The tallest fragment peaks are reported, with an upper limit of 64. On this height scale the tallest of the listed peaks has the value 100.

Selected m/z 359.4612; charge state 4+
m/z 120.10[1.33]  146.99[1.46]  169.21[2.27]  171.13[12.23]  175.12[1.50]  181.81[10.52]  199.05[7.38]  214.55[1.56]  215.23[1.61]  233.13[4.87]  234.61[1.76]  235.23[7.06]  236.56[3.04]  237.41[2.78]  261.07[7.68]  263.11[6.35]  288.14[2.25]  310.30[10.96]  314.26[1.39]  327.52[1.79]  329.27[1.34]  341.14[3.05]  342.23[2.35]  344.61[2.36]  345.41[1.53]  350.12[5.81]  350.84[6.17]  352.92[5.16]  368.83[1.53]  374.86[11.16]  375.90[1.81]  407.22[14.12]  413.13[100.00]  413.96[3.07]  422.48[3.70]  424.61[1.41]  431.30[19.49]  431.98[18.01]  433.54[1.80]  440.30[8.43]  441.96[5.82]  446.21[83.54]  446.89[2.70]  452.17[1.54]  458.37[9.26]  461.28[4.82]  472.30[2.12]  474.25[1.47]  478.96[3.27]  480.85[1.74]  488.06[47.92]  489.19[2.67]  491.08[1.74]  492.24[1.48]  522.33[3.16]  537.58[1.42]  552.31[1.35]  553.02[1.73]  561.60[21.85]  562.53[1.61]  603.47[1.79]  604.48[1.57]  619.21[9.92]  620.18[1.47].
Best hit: VVDFLIKEESKK (99%)
Calculated monoisotopic mass: 1433.8130 Da
Precursor error: +1.9 ppm
Explained intensity: 63%
Bonds covered: 6 of 11
Observed mass: 1433.816 Da
Peak identities: y10 3+ = 413.13, y11 3+ = 446.21, y8 2+ = 488.06, y9 2+ = 561.60, y7 2+ = 431.30, a2 = 171.13, y6 2+ or y9 3+ = 374.86, y3 2+ = 181.81, y10 2+ = 619.21, b2 = 199.05, b4 = 461.28

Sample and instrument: The study's record names Bathymodiolus thermophilus and Bathymodiolus azoricus. Recorded for this sample: material: gill tissue. enzyme=trypsin. The fragment scans are low resolution (about ±0.5 m/z).